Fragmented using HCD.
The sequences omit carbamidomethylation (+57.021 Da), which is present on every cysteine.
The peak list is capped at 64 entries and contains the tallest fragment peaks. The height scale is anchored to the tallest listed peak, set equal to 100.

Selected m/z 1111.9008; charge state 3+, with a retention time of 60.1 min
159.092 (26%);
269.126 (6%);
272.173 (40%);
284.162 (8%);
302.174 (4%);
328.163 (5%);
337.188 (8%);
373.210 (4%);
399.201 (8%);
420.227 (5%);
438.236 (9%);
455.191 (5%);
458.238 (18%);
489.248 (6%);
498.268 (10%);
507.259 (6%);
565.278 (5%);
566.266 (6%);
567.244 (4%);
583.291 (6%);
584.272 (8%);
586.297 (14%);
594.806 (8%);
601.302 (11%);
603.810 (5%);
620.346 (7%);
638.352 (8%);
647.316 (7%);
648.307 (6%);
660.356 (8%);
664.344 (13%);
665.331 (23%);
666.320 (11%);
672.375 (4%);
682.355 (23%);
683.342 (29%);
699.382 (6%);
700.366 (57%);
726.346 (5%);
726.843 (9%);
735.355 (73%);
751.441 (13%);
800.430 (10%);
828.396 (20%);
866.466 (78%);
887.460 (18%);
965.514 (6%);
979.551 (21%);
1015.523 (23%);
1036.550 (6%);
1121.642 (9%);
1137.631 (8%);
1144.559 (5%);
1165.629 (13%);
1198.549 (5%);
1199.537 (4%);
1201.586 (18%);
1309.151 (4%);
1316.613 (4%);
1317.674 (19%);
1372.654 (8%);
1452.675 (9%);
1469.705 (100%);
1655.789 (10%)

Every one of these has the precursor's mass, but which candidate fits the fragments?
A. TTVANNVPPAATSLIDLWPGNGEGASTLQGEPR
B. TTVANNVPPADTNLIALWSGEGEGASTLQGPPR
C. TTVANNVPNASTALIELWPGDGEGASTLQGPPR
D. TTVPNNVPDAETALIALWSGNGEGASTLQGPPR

Answer: A
b and y ions that find a matching peak: 21 for A, 7 for B, 6 for C and 2 for D.

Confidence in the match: confident
Peak annotations: {"y2 +PR": 272.17, "y4 +GE": 458.24, "y5 +Q": 586.30, "y6 +L": 699.38, "y7 +T": 800.43, "y8 +S": 887.46, "y10 +GA": 1015.52, "y11 +E": 1144.56, "y12 +G": 1201.59, "y14 +GN": 1372.65, "y15 +P": 1469.71, "y15 2+": 735.36, "y16 +W": 1655.79, "y16 2+": 828.40, "y26 2+": 1317.67, "b3 +TTV": 302.17, "b4 +A": 373.21, "b6 +NN": 601.30, "b7 +V": 700.37, "b10 +PPA": 965.51, "b11 +A": 1036.55, "y15-NH3": 1452.68, "y15-H2O 2+": 726.35, "y15-NH3 2+": 726.84, "y26-NH3 2+": 1309.15, "b3-H2O": 284.16, "b6-H2O": 583.29, "b6-NH3": 584.27, "b7-H2O": 682.36, "b7-NH3": 683.34, "a7": 672.38, "internal-PGN": 269.13, "internal-NNV": 328.16, "internal-PPAA": 337.19, "internal-VANN": 399.20, "internal-PPAAT": 438.24, "internal-PGNGE": 455.19, "Imm-W": 159.09}